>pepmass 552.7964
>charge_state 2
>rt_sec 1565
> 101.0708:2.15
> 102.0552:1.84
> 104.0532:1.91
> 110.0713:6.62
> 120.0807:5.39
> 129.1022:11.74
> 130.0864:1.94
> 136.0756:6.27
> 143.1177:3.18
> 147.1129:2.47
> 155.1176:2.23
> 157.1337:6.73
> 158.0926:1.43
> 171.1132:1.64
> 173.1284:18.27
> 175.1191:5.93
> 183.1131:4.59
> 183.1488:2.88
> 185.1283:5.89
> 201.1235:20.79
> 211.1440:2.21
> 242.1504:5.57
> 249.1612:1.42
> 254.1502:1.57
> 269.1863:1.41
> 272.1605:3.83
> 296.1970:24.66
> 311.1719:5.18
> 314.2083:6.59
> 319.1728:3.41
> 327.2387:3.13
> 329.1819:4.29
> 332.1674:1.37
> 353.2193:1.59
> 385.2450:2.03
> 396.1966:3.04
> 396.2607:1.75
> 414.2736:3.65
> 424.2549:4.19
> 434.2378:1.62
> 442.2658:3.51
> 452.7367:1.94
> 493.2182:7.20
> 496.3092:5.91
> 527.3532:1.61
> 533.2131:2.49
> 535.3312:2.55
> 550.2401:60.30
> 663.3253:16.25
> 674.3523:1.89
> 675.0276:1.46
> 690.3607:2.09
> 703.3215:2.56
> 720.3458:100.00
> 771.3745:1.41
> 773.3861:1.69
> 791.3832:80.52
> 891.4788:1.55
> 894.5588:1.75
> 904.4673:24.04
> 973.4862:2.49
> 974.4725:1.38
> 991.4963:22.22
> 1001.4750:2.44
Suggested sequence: LSLAGIGC[Propionamide]GSR, 90%
Chemical formula: C45H81N15O15S | Monoisotopic mass: 1103.5757 Da | Mass error: +2.3 ppm | Matched intensity: 84% | Cleavages seen: 9 of 10 | Source protein: Oxidoreductase domain protein (Amuc_2166, B2UPU5) | Location: 7-17 | Protein's organism: Akkermansia muciniphila | Measured neutral mass: 1103.578 Da | Residues whose order the peaks leave open: G9-S10
Ion assignments: 143.1177 GI-CO internal, 157.1337 LA-CO internal, 158.0926 y1-NH3, 171.1132 GI internal, 173.1284 a2, 175.1191 y1, 183.1131 b2-H2O, 185.1283 LA internal, 201.1235 b2, 242.1504 LAG internal, 254.1502 SLA-H2O internal, 272.1605 SLA internal, 296.1970 b3-H2O, 314.2083 b3, 319.1728 y3, 329.1819 SLAG internal, 332.1674 y6²⁺, 385.2450 b4, 396.1966 y8²⁺, 414.2736 a5, 424.2549 b5-H2O, 442.2658 b5, 452.7367 y9²⁺, 493.2182 y4, 533.2131 y5-NH3, 550.2401 y5, 663.3253 y6, 703.3215 y7-NH3, 720.3458 y7, 791.3832 y8, 904.4673 y9, 973.4862 y10-H2O, 974.4725 y10-NH3, 991.4963 y10

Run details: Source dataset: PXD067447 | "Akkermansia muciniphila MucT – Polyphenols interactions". The sample under study is from Akkermansia muciniphila ATCC BAA-835. Conditions of this sample: strain: MucT (ATCC BAA-835); material: cells; medium: basal medium; treatment: vehicle control; time: 21 h. Enzyme: trypsin. Spectra were recorded on Orbitrap Exploris 480 using HCD fragmentation.